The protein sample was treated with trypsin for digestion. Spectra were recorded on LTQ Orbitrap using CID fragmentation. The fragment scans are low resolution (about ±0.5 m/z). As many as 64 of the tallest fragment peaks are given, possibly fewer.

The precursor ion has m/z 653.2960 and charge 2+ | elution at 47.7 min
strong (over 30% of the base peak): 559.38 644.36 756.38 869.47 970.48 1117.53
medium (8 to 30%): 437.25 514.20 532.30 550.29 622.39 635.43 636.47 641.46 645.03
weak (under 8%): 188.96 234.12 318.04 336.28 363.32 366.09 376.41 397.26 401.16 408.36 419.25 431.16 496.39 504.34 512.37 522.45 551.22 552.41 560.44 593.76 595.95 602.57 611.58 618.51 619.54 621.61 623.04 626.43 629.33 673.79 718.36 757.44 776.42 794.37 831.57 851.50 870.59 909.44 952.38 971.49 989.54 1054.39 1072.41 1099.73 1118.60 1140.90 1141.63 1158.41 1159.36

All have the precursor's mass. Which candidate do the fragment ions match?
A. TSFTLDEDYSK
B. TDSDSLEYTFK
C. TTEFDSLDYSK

The answer is TSFTLDEDYSK, option A.

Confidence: 0.99
Matched peaks:
* 234.12 = y2
* 336.28 = b3
* 397.26 = y3
* 419.25 = b4-H2O
* 437.25 = b4
* 512.37 = y4
* 532.30 = b5-H2O
* 550.29 = b5
* 551.22 = b5 iso1
* 559.38 = y9++
* 641.46 = y5
* 644.36 = precursor-H2O++
* 756.38 = y6
* 757.44 = y6 iso1
* 776.42 = b7-H2O
* 794.37 = b7
* 869.47 = y7
* 870.59 = y7 iso1
* 909.44 = b8
* 970.48 = y8
* 971.49 = y8 iso1
* 1054.39 = b9-H2O
* 1072.41 = b9
* 1117.53 = y9
* 1118.60 = y9 iso1